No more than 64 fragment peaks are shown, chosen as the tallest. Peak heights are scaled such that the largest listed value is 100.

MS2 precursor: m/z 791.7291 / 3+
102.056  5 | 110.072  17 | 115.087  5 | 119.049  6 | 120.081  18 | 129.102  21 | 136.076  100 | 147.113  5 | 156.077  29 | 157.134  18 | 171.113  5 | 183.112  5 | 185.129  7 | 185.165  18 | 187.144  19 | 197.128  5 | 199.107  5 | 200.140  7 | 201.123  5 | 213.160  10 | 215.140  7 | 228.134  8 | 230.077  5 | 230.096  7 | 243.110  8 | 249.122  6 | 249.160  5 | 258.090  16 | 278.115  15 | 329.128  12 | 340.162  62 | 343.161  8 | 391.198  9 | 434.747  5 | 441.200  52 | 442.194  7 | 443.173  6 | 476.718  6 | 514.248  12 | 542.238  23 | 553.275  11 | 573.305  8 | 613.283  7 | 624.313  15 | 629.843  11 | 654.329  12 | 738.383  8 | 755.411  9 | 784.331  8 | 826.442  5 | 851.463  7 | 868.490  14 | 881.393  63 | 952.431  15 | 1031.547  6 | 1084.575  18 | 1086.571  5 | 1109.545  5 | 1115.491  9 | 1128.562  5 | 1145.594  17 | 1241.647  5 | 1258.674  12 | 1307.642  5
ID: IVGNSGLNIYNLYAPC[Carbamidomethyl]AGGVPSH (99%)
Calculated mass: 2372.1583 Da
Mass error: +3.0 ppm
Bond coverage: 13 of 22
Species: Homo sapiens
Precursor neutral mass: 2372.165 Da
Stretches of unproven order: I1-V2, G3-N8, P15-C16, G18-V20
Peak labels: 136.076 is immonium Y, 881.393 is y9, 340.162 is y3, 441.200 is y9++, 156.077 is y1, 542.238 is internal PC[Carbamidomethyl]AGGV, 185.165 is a2, 1145.594 is b11, 110.072 is immonium H, 258.090 is internal PC[Carbamidomethyl], 624.313 is y7, 952.431 is y10, 278.115 is internal YN, 868.490 is b9, 329.128 is internal APC[Carbamidomethyl], 1258.674 is b12, 553.275 is y6, 213.160 is b2, 755.411 is b8, 1115.491 is y11, 391.198 is internal NIY, 228.134 is internal LN, 243.110 is y2, 738.383 is b8-NH3, 200.140 is internal LN-CO, 230.096 is internal PC[Carbamidomethyl]-CO, 851.463 is b9-NH3, 476.718 is y10++, 443.173 is internal PC[Carbamidomethyl]AGG, 1031.547 is b10, 171.113 is internal GL, 1128.562 is b11-NH3, 1241.647 is b12-NH3, 197.128 is internal VP

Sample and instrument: Species of origin: Homo sapiens. Conditions of this sample: material: cell line; strain: TOV112DR. Fragmentation = HCD.